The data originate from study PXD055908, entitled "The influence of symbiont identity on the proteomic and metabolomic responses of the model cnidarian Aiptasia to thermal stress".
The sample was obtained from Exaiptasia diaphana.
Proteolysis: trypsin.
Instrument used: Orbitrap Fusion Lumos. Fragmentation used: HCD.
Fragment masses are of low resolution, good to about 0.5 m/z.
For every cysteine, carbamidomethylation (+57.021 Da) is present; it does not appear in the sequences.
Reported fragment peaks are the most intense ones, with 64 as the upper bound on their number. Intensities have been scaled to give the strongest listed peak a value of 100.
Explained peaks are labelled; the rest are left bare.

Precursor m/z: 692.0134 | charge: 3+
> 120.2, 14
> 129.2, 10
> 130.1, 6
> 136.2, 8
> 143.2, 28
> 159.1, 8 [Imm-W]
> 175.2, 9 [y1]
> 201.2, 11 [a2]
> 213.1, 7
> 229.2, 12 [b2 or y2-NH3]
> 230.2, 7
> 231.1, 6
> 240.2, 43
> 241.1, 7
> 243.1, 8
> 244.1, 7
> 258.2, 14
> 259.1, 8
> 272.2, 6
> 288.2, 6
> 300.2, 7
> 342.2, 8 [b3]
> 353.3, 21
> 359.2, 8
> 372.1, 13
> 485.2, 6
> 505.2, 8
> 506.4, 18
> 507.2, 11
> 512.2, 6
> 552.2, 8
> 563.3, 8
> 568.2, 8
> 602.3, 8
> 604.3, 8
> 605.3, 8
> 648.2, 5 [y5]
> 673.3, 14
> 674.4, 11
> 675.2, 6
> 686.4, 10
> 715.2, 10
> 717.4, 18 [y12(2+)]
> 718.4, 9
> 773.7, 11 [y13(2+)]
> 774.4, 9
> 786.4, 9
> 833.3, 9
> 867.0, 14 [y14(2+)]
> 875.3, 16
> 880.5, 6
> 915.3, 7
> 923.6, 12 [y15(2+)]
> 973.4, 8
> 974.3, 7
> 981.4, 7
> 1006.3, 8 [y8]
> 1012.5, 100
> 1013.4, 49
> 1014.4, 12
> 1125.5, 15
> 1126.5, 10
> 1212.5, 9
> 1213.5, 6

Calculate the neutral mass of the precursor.
It comes to 2073.018 Da, via (m/z − 1.00728) × 3.

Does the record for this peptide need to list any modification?
No modification to report.

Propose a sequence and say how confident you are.
VELWLGLEKDQDDWTAR
How sure: confident

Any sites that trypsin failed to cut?
Cleavage was missed after K9, for a total of 1.

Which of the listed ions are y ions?
y1, y5, y8, y12, y13, y14 and y15.